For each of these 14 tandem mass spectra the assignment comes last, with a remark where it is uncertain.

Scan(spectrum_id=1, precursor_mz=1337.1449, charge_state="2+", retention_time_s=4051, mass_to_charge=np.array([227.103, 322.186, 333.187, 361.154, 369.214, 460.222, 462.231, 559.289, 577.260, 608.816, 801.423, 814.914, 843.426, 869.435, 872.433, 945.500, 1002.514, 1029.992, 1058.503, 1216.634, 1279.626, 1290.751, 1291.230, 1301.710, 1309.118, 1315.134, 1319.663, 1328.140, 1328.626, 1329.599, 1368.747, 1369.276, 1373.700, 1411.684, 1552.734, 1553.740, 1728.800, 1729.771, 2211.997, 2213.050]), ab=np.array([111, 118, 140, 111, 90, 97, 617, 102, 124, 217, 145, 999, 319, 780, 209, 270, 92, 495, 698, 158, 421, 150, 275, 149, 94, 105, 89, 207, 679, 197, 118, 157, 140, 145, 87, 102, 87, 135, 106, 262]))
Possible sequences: {"DTILD(cam)WEDSLPDRDLALADEASR": 0.20, "DTILDWE(cam)DSLPDRDLALADEASR": 0.15}
Fragment matches, assuming the first: y15++ at 814.914 | precursor-NH3++ at 1328.626 | y4 at 462.231 | y18++ at 1029.992 | y22++ at 1279.626 | y9 at 945.500 | y19-H2O at 2213.050 | y11++ at 608.816 | y16++ at 872.433 | precursor-H2O++ at 1328.140 | y11 at 1216.634 | y13-NH3 at 1411.684 | y3 at 333.187 | y5 at 577.260 | b14 at 1728.800

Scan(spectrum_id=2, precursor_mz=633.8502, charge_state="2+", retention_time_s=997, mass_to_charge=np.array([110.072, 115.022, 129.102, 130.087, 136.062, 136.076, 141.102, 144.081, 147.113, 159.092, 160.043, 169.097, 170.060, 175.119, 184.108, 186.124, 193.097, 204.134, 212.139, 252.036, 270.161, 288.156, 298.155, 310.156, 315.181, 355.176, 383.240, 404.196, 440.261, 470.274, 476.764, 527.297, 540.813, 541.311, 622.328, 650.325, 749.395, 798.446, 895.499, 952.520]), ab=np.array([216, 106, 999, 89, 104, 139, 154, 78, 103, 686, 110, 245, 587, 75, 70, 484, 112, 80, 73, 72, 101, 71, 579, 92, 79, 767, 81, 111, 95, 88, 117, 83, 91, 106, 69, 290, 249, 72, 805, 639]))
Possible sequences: {"WKPGSLASH(cam)VK": 0.35}
Fragment matches: y1-H2O at 129.102 | imm W at 159.092 | y9 at 952.520 | b2-NH3 at 298.155 | imm H at 110.072 | y9++ at 476.764 | y10++ isotope at 541.311 | y1 at 147.113 | y3 at 440.261 | y10++ at 540.813 | y1-NH3 at 130.087 | y4 at 527.297 | b2 at 315.181 | y7 at 798.446

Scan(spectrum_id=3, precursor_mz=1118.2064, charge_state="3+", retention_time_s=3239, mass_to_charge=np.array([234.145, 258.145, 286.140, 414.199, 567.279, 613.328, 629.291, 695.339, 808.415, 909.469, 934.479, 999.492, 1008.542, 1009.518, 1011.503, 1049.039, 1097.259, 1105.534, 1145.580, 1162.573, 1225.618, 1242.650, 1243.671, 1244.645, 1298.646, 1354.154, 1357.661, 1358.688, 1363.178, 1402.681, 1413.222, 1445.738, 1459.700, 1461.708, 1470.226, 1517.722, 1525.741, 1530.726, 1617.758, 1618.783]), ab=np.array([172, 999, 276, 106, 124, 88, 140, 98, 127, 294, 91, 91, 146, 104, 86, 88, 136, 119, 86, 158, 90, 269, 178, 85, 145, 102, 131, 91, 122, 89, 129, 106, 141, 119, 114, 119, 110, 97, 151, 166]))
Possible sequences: {"(cam)-DIQNTQC(cam)LLNVEHLSAGC(cam)PHVTLQFADSK": 0.70, "D(cam)IQNTQC(cam)LLNVEHLSAGC(cam)PHVTLQFADSK": 0.05}
Fragment matches, assuming the first: a2 at 258.145 | y8 at 909.469 | b2 at 286.140 | y11 at 1242.650 | y2 at 234.145 | y15 at 1617.758 | y9 at 1008.542 | y23++ at 1298.646 | y13 at 1459.700 | b5 at 629.291 | y7 at 808.415 | y5 at 567.279 | y20++ at 1105.534 | y26-NH3++ at 1461.708 | y26++ at 1470.226 | y27-NH3++ at 1525.741 | b3 at 414.199 | y24-NH3++ at 1354.154 | y6 at 695.339 | y14 at 1530.726 | y11-NH3 at 1225.618 | y12 at 1402.681 | y10 at 1145.580

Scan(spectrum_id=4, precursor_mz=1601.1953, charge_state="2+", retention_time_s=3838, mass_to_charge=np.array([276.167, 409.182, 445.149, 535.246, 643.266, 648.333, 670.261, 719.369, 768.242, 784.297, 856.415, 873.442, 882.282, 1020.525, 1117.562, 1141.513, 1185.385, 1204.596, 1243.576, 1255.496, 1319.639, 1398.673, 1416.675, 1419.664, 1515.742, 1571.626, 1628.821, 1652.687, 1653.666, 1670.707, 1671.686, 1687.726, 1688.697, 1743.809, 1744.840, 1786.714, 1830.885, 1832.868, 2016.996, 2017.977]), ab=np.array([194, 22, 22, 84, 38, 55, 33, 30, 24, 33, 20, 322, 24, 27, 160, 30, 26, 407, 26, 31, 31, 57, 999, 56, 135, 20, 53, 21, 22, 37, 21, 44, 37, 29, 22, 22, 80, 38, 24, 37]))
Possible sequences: {"TC(cam)NS(ph)PQNSTDSVSDIVPDSPFPGALGSDTR": 0.90}
Molecular formula: C128H202N37O55PS
Share of listed intensity explained: 86%
Protein: Ubiquitin carboxyl-terminal hydrolase 10 (USP10, Q14694)
Species: Homo sapiens
Fragment matches: y14 at 1416.675 | y12 at 1204.596 | y9 at 873.442 | y2 at 276.167 | y11 at 1117.562 | y15 at 1515.742 | y5 at 535.246 | y18 at 1830.885 | y14-H2O at 1398.673 | y6 at 648.333 | y16 at 1628.821 | b16-H3PO4 at 1687.726 | int(PQNSTD) at 643.266 | b7-H3PO4 at 784.297 | b6-H3PO4 at 670.261 | y13 at 1319.639 | y7 at 719.369 | y10 at 1020.525 | b10 at 1185.385 | b6 at 768.242 | b7 at 882.282 | y20 at 2016.996 | b4-H3PO4 at 445.149 | y9-NH3 at 856.415

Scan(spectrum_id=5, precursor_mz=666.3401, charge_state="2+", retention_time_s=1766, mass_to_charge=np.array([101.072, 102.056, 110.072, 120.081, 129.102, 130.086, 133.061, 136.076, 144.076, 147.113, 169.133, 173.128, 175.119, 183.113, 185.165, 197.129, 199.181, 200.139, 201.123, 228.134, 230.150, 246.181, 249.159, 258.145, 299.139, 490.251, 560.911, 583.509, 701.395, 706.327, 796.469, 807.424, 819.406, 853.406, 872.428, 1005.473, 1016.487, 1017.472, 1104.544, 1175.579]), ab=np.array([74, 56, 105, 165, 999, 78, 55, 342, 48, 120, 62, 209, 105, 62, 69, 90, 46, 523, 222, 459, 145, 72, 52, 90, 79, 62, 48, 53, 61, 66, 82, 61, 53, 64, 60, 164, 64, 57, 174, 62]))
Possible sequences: {"(cam)-VAVGELTDEDVK": 0.80}
Fragment matches: a1 at 129.102 | a2 at 200.139 | b2 at 228.134 | y10 at 1104.544 | y9 at 1005.473 | y1 at 147.113 | y1-NH3 at 130.086 | y2 at 246.181 | y6 at 706.327 | y11 at 1175.579 | y4 at 490.251 | imm E at 102.056 | y7 at 819.406

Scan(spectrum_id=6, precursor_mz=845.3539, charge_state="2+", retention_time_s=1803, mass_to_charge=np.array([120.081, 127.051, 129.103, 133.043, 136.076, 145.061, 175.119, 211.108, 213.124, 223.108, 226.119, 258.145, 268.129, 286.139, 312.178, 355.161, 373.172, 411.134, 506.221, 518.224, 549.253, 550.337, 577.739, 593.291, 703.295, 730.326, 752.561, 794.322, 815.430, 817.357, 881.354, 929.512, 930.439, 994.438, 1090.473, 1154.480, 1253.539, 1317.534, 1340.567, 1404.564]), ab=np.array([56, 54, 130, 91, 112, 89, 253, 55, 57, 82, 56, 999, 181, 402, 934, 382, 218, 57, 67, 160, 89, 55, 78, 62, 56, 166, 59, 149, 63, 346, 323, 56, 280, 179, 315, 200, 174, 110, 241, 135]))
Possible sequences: {"(cam)-DLSYC(cam)LSGM(ox)YDHR": 0.55, "D(cam)LSYC(cam)LSGM(ox)YDHR": 0.15}
Fragment matches, assuming the first: a2 at 258.145 | y2 at 312.178 | b2 at 286.139 | b3-H2O at 355.161 | y7-CH4SO at 817.357 | y7 at 881.354 | y9-CH4SO at 1090.473 | y8-CH4SO at 930.439 | y1 at 175.119 | y11-CH4SO at 1340.567 | b3 at 373.172 | y9 at 1154.480 | b2-H2O at 268.129 | y8 at 994.438 | y10-CH4SO at 1253.539 | y6-CH4SO at 730.326 | b4-H2O at 518.224 | y6 at 794.322 | y11 at 1404.564 | imm Y at 136.076 | y10 at 1317.534 | imm C(cam) at 133.043 | a1 at 145.061 | y9++ at 577.739 | int(SYC(cam)) at 411.134

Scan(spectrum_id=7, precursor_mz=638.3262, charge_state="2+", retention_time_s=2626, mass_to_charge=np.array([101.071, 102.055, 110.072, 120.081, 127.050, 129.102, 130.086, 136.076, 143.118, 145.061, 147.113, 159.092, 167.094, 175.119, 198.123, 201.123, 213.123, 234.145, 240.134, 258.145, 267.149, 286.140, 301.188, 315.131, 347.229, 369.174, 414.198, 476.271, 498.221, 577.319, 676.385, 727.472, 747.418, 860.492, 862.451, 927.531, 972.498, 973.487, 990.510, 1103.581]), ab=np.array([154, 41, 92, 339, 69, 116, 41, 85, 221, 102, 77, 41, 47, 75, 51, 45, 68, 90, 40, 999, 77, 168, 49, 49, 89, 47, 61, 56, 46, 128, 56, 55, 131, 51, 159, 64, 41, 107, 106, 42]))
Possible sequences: {"(cam)-DLQDAVTELSK": 0.55, "D(cam)LQDAVTELSK": 0.20}
Fragment matches, assuming the first: a2 at 258.145 | b2 at 286.140 | y8 at 862.451 | imm Q at 101.071 | y7 at 747.418 | y5 at 577.319 | y1-H2O at 129.102 | y9-NH3 at 973.487 | y9 at 990.510 | a1 at 145.061 | y2 at 234.145 | y3 at 347.229 | y1 at 147.113 | b3 at 414.198 | y4 at 476.271 | y6 at 676.385 | int(QDA) at 315.131 | int(VT) at 201.123 | y1-NH3 at 130.086 | y9-H2O at 972.498 | imm E at 102.055

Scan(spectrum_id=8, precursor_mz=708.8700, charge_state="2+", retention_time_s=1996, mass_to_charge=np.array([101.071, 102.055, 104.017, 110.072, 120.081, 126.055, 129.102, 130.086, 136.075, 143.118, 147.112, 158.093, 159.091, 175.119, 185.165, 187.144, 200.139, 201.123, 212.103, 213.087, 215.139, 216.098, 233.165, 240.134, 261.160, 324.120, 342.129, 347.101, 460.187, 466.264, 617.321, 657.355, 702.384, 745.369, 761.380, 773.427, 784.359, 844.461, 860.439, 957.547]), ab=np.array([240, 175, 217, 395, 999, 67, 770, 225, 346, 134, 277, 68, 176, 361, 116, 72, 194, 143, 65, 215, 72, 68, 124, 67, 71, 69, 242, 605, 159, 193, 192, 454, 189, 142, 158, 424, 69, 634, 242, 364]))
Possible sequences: {"C(pam)GDLLAASQVVNR": 0.70}
Fragment matches: y8 at 844.461 | b3 at 347.101 | y7 at 773.427 | y9 at 957.547 | y1 at 175.119 | imm Q at 101.071 | y6 at 702.384 | b4 at 460.187 | b8-H2O at 784.359 | y1-NH3 at 158.093

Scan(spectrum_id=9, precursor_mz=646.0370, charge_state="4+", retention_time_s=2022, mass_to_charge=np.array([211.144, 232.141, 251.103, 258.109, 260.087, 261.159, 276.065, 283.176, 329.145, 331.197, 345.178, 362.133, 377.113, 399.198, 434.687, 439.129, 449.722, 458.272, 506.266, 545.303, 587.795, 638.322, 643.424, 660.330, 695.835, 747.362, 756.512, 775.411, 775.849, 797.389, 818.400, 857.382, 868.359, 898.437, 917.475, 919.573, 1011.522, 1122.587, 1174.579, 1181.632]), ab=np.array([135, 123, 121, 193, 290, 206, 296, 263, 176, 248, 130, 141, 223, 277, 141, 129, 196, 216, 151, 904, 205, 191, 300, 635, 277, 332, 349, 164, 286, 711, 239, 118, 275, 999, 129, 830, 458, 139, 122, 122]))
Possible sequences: {"PK(cam)FYC(cam)DYC(cam)DTYLTHDSPSVR": 0.50, "(cam)-PKFYC(cam)DYC(cam)DTYLTHDSPSVR": 0.20}
Fragment matches, assuming the first: y8 at 898.437 | y5 at 545.303 | y7 at 797.389 | y6 at 660.330 | y9 at 1011.522 | int(C(cam)D) at 276.065 | y13++ at 775.849 | y7++ at 399.198 | y12++ at 695.835 | b6 at 868.359 | b2 at 283.176 | int(C(cam)DT) at 377.113 | y4 at 458.272 | y10++ at 587.795 | y8++ at 449.722 | y11++ at 638.322 | y9++ at 506.266 | b6++ at 434.687 | int(YC(cam)D) at 439.129 | y10 at 1174.579 | y14++ at 857.382

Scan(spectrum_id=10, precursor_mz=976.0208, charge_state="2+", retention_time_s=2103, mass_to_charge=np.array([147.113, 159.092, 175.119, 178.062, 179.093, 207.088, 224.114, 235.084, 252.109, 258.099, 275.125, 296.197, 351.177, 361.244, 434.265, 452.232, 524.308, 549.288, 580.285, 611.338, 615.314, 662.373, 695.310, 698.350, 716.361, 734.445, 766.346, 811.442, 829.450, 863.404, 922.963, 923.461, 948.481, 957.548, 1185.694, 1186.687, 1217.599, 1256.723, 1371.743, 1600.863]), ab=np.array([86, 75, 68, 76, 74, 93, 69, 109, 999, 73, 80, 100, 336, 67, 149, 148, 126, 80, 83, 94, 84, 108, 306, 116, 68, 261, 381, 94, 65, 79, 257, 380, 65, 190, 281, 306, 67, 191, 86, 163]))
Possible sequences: {"(cam)-GHVTQDAPIPGSPLYTIK": 0.45, "GH(cam)VTQDAPIPGSPLYTIK": 0.30}
Fragment matches, assuming the first: b2 at 252.109 | b7 at 766.346 | b3 at 351.177 | b6 at 695.310 | y11 isotope at 1186.687 | y11 at 1185.694 | y6 at 734.445 | y12 at 1256.723 | y9-H2O at 957.548 | y15 at 1600.863 | y4 at 524.308 | y1 at 147.113 | y13 at 1371.743 | int(PGSPLY) at 615.314 | b5 at 580.285 | b8 at 863.404 | a2 at 224.114 | b12 at 1217.599 | y3 at 361.244

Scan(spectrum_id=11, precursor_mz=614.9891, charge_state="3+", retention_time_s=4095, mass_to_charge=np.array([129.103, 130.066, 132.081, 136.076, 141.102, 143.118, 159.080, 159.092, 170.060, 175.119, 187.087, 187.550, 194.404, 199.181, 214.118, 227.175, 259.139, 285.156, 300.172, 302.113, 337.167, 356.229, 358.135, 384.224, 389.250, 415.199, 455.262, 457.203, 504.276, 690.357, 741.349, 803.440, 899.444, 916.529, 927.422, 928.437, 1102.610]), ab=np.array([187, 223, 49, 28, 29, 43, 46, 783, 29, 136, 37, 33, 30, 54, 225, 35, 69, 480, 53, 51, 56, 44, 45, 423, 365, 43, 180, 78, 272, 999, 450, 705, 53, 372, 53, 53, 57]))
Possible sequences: {"(cam)-VGAVAGNDWLIWDITR": 0.75}
Fragment matches: y5 at 690.357 | imm W at 159.092 | y6 at 803.440 | b3 at 285.156 | b8 at 741.349 | b4 at 384.224 | y7 at 916.529 | y3 at 389.250 | y4 at 504.276 | b2 at 214.118 | a1 at 129.103 | b5 at 455.262 | y1 at 175.119 | y2-NH3 at 259.139 | y8 at 1102.610 | y5-NH3++ at 337.167 | int(LI-CO) at 199.181 | int(WL) at 300.172 | b9 at 927.422 | int(DW) at 302.113 | int(AGND) at 358.135 | a4 at 356.229 | int(DWL) at 415.199 | int(LI) at 227.175

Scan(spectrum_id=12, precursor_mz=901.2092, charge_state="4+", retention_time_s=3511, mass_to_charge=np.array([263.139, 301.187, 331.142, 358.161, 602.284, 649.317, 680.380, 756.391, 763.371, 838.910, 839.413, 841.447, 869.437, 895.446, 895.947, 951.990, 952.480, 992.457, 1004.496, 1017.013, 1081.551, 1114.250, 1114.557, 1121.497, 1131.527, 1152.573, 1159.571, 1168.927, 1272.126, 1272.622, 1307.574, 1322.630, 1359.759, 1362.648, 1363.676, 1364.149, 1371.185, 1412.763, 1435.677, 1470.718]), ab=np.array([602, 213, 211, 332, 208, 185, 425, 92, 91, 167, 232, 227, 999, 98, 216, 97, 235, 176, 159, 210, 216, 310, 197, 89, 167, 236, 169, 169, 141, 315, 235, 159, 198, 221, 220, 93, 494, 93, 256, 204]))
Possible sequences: {"VYVEELKPTPEGDLEILLQKWENGEC(cam)AQK(cm)K": 0.30}
Fragment matches: b2 at 263.139 | y23++ at 1371.185 | int(VEE) at 358.161 | y21++ isotope at 1272.622 | y11 at 1435.677 | b29+++ at 1152.573 | y10 at 1307.574 | y13++ isotope at 839.413 | y23-NH3++ at 1362.648 | b5-H2O at 602.284 | y8 at 992.457 | y13++ at 838.910 | y22++ at 1322.630 | y21++ at 1272.126 | y14++ at 895.446 | y15++ at 951.990 | y9 at 1121.497

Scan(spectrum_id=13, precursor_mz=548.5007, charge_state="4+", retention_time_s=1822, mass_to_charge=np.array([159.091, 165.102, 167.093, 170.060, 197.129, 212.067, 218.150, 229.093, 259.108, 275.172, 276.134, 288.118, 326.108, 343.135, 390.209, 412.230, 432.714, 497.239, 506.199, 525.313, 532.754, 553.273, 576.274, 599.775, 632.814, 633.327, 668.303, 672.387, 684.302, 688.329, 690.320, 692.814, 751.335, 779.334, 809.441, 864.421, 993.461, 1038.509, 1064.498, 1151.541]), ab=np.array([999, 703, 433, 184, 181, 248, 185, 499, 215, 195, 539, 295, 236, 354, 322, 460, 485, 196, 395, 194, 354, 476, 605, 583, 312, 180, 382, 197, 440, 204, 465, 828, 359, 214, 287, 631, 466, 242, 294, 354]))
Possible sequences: {"NNNYSTIWC(cam)NDHFIH(cam)AK": 0.65, "NNNYSTIWC(cam)NDHFIHAK(cam)": 0.05}
Fragment matches, assuming the first: imm W at 159.091 | y10++ at 692.814 | y9++ at 599.775 | b2 at 229.093 | y3 at 412.230 | y10-NH3++ at 684.302 | b4 at 506.199 | b3 at 343.135 | y6 at 809.441 | b2-NH3 at 212.067 | y8 at 1038.509 | b3-NH3 at 326.108 | y5 at 672.387 | y4 at 525.313 | y2 at 218.150

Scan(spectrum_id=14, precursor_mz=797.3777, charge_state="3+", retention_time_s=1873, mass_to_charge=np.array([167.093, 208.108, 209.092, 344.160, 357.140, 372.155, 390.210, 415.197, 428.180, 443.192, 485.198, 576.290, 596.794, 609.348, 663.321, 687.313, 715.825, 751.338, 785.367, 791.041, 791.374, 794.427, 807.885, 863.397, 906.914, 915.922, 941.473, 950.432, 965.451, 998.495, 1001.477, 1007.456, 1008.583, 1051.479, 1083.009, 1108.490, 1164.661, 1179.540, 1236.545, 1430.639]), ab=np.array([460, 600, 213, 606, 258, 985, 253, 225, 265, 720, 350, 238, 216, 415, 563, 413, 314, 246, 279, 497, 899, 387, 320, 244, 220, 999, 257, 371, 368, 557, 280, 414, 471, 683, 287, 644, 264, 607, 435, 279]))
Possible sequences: unknown

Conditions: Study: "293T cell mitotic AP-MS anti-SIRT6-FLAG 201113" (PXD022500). Sample origin: Homo sapiens. Sample details: strain: HEK293T; material: cells; treatment: paclitaxel (mitotic arrest); time: mitosis; medium: DMEM with 10% fetal bovine serum; extract: anti-FLAG immunoprecipitation, in-gel digest. Proteolysis was carried out with trypsin. Data were collected with HCD fragmentation on Q Exactive HF.